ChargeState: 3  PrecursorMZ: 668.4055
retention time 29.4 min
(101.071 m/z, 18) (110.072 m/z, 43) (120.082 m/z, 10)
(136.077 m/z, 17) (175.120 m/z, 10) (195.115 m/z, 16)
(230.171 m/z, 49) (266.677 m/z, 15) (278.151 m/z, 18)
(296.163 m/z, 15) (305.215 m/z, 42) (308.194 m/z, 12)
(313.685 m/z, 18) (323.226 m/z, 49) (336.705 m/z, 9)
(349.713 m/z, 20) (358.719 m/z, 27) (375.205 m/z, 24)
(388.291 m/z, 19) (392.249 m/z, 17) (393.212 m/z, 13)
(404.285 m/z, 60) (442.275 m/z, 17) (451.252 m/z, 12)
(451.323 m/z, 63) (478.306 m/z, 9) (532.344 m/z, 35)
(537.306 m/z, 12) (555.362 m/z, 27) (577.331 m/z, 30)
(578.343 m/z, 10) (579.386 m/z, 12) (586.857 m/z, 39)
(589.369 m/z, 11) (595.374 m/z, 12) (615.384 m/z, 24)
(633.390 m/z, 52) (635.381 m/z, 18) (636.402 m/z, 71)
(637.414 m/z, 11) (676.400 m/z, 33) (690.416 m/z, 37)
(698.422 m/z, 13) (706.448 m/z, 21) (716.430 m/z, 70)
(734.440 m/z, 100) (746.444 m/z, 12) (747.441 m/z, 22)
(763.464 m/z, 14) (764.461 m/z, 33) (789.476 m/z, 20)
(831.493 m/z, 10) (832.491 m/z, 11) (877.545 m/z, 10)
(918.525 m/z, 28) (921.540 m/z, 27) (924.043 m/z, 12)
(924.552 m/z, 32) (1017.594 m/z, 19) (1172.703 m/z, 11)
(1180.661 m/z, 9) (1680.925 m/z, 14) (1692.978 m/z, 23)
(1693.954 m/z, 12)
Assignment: [+304.2071]-VQTTPPPTIQGQK[+304.2071]
P(correct): 90%
Calculated monoisotopic mass: 2002.1708 Da
Bond coverage: 10 of 12
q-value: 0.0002
Protein: AP2-associated protein kinase 1 (Aak1, Q3UHJ0)
Protein's organism: Mus musculus
Measured neutral mass: 2002.195 Da
Order not shown by the fragments: P6-T8
Peak annotations:
(101.071 m/z, 18)(immonium Q) (110.072 m/z, 43)(none) (120.082 m/z, 10)(none)
(136.077 m/z, 17)(none) (175.120 m/z, 10)(none) (195.115 m/z, 16)(int. PP)
(230.171 m/z, 49)(none) (266.677 m/z, 15)(none) (278.151 m/z, 18)(int. TPP-H2O)
(296.163 m/z, 15)(int. TPP) (305.215 m/z, 42)(intact tag) (308.194 m/z, 12)(none)
(313.685 m/z, 18)(none) (323.226 m/z, 49)(none) (336.705 m/z, 9)(none)
(349.713 m/z, 20)(none) (358.719 m/z, 27)(none) (375.205 m/z, 24)(none)
(388.291 m/z, 19)(none) (392.249 m/z, 17)(none) (393.212 m/z, 13)(int. TPPP)
(404.285 m/z, 60)(b1) (442.275 m/z, 17)(none) (451.252 m/z, 12)(none)
(451.323 m/z, 63)(y1) (478.306 m/z, 9)(none) (532.344 m/z, 35)(b2)
(537.306 m/z, 12)(int. PPTIQ) (555.362 m/z, 27)(none) (577.331 m/z, 30)(none)
(578.343 m/z, 10)(y8-NH3(2+)) (579.386 m/z, 12)(y2) (586.857 m/z, 39)(y8(2+))
(589.369 m/z, 11)(none) (595.374 m/z, 12)(none) (615.384 m/z, 24)(b3-H2O)
(633.390 m/z, 52)(b3) (635.381 m/z, 18)(y9(2+)) (636.402 m/z, 71)(y3)
(637.414 m/z, 11)(none) (676.400 m/z, 33)(none) (690.416 m/z, 37)(none)
(698.422 m/z, 13)(none) (706.448 m/z, 21)(a4) (716.430 m/z, 70)(b4-H2O)
(734.440 m/z, 100)(b4) (746.444 m/z, 12)(none) (747.441 m/z, 22)(y4-NH3)
(763.464 m/z, 14)(none) (764.461 m/z, 33)(y4) (789.476 m/z, 20)(none)
(831.493 m/z, 10)(b5) (832.491 m/z, 11)(b5 iso1) (877.545 m/z, 10)(y5)
(918.525 m/z, 28)(none) (921.540 m/z, 27)(none) (924.043 m/z, 12)(none)
(924.552 m/z, 32)(none) (1017.594 m/z, 19)(none) (1172.703 m/z, 11)(y8)
(1180.661 m/z, 9)(none) (1680.925 m/z, 14)(none) (1692.978 m/z, 23)(none)
(1693.954 m/z, 12)(none)

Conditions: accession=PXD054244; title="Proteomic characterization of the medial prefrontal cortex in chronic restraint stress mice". The sample comes from Mus musculus. Recorded for this sample: material: medial prefrontal cortex. enzyme=trypsin. MS used: Orbitrap Fusion Lumos.